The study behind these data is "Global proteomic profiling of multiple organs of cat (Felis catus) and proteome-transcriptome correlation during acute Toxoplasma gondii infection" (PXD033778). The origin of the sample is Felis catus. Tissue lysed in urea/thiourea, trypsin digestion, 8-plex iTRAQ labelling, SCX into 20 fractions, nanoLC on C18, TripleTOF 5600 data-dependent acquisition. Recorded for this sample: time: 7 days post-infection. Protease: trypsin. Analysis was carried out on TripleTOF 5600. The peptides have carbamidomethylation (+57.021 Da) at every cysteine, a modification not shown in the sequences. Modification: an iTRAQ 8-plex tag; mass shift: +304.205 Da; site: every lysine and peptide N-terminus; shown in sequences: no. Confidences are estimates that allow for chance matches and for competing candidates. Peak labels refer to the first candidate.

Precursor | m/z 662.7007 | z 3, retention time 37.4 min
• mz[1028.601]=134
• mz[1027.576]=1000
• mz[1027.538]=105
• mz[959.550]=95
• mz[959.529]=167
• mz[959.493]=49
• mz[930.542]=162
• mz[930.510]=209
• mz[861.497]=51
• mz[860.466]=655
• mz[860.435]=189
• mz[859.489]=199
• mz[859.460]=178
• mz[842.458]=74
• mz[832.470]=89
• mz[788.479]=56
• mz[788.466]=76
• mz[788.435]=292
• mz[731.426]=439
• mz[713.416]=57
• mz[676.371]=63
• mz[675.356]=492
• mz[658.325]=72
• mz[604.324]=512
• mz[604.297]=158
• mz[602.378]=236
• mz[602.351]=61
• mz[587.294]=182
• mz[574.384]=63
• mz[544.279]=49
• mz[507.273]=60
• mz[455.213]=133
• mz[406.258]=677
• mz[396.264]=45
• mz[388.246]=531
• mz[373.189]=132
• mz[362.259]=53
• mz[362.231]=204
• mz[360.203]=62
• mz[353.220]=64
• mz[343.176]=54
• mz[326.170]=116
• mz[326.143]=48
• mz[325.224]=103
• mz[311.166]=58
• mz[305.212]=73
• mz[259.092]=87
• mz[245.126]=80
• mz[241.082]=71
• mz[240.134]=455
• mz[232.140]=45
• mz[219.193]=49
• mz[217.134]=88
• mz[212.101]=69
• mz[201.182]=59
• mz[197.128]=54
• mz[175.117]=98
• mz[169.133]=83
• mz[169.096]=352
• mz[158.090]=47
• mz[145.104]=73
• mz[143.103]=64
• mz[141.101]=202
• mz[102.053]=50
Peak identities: 141.101 int(PA-CO); 158.090 y1-NH3+; 169.096 int(PA); 169.133 int(PV-CO); 175.117 y1+; 197.128 int(PV); 217.134 int(PF-CO); 232.140 y2+; 240.134 int(PAA); 241.082 int(EE-H2O); 245.126 int(PF); 259.092 int(EE); 305.212 cleaved tag; 326.170 int(PVE); 343.176 y3-NH3+; 353.220 int(PAAI); 360.203 y3+; 373.189 int(PFQ); 406.258 b1+; 455.213 int(PVEE); 507.273 y4+; 574.384 a3+; 587.294 y5-NH3+; 602.378 b3+; 604.324 y5+; 658.325 y6-NH3+; 675.356 y6+; 713.416 b4-H2O+; 731.426 b4+; 788.435 y7+; 832.470 a5+; 842.458 b5-H2O+; 859.489 y8+; 860.466 b5+; 930.510 y9+; 959.529 b6+; 1027.576 y10+
Call: TPVEEVPAAIAPFQGR
Probability: 99%
Calculated monoisotopic mass: 1985.0889 Da; Precursor error: -4.3 ppm; Cleavages seen: 14 of 15; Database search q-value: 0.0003; Source protein: Splicing factor 3B subunit 3 (SF3B3, M3WBJ5); Residues: 943-958; Residues the ladder does not order: P2-V3